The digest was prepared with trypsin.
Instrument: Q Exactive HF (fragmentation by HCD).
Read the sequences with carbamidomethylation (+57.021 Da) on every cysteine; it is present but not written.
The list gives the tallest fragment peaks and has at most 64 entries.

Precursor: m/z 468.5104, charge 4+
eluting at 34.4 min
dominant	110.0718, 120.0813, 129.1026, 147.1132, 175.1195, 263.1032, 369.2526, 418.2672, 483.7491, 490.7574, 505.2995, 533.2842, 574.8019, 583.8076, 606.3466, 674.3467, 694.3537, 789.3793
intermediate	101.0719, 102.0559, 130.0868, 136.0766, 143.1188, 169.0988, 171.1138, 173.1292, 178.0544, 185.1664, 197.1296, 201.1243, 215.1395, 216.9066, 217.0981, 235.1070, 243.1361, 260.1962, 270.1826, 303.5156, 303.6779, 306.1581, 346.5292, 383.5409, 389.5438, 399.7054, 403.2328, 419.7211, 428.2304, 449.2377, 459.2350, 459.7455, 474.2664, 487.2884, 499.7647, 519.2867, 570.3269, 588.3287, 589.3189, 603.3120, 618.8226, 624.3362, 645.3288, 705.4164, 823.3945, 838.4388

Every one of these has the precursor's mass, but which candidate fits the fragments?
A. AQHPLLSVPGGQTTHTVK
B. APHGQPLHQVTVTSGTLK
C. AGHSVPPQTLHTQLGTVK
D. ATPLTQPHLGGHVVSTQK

B. Matching the b and y ions to the spectrum gives 1 for A, 15 for B, 1 for C and 2 for D.

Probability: 0.99
Matched peaks: 101.0719 (immonium Q), 110.0718 (immonium H), 129.1026 (y1-H2O), 130.0868 (y1-NH3), 147.1132 (y1), 169.0988 (b2), 197.1296 (int. TL-H2O), 201.1243 (y4-NH3++), 215.1395 (int. TL), 260.1962 (y2), 303.6779 (y6++), 306.1581 (b3), 389.5438 (b11+++), 418.2672 (y4), 419.7211 (b8++), 483.7491 (b9++), 487.2884 (y5-H2O), 505.2995 (y5), 533.2842 (b10++), 574.8019 (b11-H2O++), 583.8076 (b11++), 589.3189 (y6-NH3), 606.3466 (y6), 624.3362 (b12-H2O++), 705.4164 (y7), 838.4388 (b8)